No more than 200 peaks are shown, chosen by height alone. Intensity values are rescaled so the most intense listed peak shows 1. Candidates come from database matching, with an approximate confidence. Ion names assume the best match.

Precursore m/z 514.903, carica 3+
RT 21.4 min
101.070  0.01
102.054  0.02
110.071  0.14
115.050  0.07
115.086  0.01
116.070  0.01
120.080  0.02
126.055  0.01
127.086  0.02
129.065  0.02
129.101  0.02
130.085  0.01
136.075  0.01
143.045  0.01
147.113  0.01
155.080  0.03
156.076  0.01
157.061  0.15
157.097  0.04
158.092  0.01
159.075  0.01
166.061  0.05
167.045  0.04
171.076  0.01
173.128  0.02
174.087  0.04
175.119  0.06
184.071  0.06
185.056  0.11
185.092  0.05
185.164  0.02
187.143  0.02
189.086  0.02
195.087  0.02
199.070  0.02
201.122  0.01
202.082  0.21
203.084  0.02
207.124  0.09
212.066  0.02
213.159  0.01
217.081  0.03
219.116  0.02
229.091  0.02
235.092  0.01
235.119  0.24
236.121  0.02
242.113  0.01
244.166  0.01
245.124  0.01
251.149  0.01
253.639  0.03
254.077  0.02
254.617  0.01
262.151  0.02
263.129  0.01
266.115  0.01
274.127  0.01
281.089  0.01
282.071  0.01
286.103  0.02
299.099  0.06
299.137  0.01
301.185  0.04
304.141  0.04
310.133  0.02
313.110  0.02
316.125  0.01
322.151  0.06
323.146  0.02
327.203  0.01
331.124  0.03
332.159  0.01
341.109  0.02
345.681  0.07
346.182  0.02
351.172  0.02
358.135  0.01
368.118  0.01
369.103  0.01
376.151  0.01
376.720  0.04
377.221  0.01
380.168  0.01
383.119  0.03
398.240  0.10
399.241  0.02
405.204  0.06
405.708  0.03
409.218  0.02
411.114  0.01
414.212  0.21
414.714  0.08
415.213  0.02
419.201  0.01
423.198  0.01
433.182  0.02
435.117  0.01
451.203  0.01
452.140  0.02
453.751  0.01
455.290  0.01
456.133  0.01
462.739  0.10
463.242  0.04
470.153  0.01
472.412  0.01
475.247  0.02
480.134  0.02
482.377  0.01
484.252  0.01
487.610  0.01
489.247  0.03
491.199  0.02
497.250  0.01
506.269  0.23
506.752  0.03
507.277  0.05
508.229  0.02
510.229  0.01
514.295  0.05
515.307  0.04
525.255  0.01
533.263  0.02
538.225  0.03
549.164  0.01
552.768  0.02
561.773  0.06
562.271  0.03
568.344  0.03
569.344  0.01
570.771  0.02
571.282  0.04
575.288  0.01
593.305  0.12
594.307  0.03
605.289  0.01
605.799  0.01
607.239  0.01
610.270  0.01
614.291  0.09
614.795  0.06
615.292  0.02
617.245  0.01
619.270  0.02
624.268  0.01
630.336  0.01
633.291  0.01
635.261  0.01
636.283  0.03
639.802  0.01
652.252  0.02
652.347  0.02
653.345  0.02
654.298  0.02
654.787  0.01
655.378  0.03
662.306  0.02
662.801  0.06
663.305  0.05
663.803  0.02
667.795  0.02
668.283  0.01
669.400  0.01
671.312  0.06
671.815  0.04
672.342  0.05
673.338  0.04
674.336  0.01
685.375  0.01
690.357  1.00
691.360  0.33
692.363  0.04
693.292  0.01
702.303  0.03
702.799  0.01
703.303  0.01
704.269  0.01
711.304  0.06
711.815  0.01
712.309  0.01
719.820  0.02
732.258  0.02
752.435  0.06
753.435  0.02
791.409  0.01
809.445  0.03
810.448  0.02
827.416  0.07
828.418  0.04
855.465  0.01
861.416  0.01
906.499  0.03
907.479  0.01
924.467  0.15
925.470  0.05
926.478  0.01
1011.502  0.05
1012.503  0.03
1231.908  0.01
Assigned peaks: y1 = 175.12, y2 = 262.15, y3 = 409.22, y4 = 506.27, y4^2 = 253.64, y5 = 593.31, y6 = 690.36, y6^2 = 345.68, y7 = 827.42, y7^2 = 414.21, y8 = 924.47, y8^2 = 462.74, y9 = 1011.50, y10^2 = 570.77, y11^2 = 614.29, y12^2 = 671.31, b2 = 202.08, b3 = 316.13, y1-NH3 = 158.09, y2-NH3 = 245.12, y4-NH3 = 489.25, y5-H2O = 575.29, y6-H2O = 672.34, y7-H2O^2 = 405.20, y9-H2O^2 = 497.25, y10-H2O^2 = 561.77, y11-H2O^2 = 605.29, y12-H2O^2 = 662.31, y12-NH3^2 = 662.80, y13-NH3^2 = 719.82, b2-H2O = 184.07, b2-NH3 = 185.06, b3-NH3 = 299.10, a2 = 174.09, internal SP-CO = 157.10, internal SP = 185.09, internal SE-CO = 189.09, internal SE-H2O = 199.07, internal PH-CO = 207.12, internal SE = 217.08, internal NN = 229.09, internal PH = 235.12, internal SPH-H2O = 304.14, internal SPH = 322.15, internal NSE = 331.12, internal SPF = 332.16, internal SPHP = 419.20, imm(E) = 102.05, imm(H) = 110.07, imm(F) = 120.08, b2 M+1 = 203.08, internal PH M+1 = 236.12, y6^2 M+1 = 346.18, y7-H2O^2 M+1 = 405.71, y7^2 M+1 = 414.71, y7^2 M+2 = 415.21, y8^2 M+1 = 463.24, y4 M+1 = 507.28, y10-H2O^2 M+1 = 562.27, y5 M+1 = 594.31, y11^2 M+1 = 614.80, y11^2 M+2 = 615.29, y12-NH3^2 M+1 = 663.31, y12-NH3^2 M+2 = 663.80, y12^2 M+1 = 671.82, y6 M+1 = 691.36, y6 M+2 = 692.36, y7 M+1 = 828.42, y8 M+1 = 925.47, y8 M+2 = 926.48, y9 M+1 = 1012.50
Match: SNNSESPHPSPFSR - near certain, 99%
Formula: C64H95N21O24
Matched intensity: 66%
Backbone bonds with an ion: 12 of 13
Precursor neutral mass: 1541.687 Da
Order not shown by the fragments: S1-N2

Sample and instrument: Sample conditions: run type: standard. Peptide fragmentation: HCD. Source: synthetic peptides.